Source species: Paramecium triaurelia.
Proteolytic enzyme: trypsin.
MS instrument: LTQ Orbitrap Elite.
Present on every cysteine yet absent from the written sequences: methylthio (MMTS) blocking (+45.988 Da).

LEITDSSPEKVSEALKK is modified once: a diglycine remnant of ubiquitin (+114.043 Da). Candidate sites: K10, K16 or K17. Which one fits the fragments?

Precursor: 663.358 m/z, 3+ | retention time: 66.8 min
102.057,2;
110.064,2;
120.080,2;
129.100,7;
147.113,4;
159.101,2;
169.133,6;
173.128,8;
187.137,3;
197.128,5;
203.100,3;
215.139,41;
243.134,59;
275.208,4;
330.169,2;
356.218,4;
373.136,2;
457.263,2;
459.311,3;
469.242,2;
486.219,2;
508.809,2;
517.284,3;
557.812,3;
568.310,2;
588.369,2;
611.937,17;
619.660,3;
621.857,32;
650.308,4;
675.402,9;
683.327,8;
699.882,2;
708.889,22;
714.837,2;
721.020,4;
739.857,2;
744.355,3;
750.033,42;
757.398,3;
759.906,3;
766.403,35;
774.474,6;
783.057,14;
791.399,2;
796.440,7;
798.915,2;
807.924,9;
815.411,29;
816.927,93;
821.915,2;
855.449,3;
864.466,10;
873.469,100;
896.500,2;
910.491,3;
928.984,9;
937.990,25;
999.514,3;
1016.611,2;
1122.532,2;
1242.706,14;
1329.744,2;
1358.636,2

The modified site is K10, giving LEITDSSPEK(gg)VSEALKK. Agreement with y2 at 275.208, y6 at 675.402 and y7 at 774.474 is found for K10 but not for K16. y2 at 275.208, y6 at 675.402 and y7 at 774.474 will fit K10 but will not fit K17.

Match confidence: fairly confident
Annotation: 147.113 = y1; 275.208 = y2; 588.369 = y5; 675.402 = y6; 774.474 = y7; 1016.611 = y8; 508.809 = y8²⁺; 1242.706 = y10; 621.857 = y10²⁺; 1329.744 = y11; 708.889 = y12²⁺; 766.403 = y13²⁺; 816.927 = y14²⁺; 873.469 = y15²⁺; 937.990 = y16²⁺; 243.134 = b2; 356.218 = b3; 457.263 = b4; 699.882 = y12-H2O²⁺; 757.398 = y13-H2O²⁺; 807.924 = y14-H2O²⁺; 864.466 = y15-H2O²⁺; 928.984 = y16-H2O²⁺; 215.139 = a2; 330.169 = int ITD; 469.242 = int PEK(gg); 568.310 = int PEK(gg)V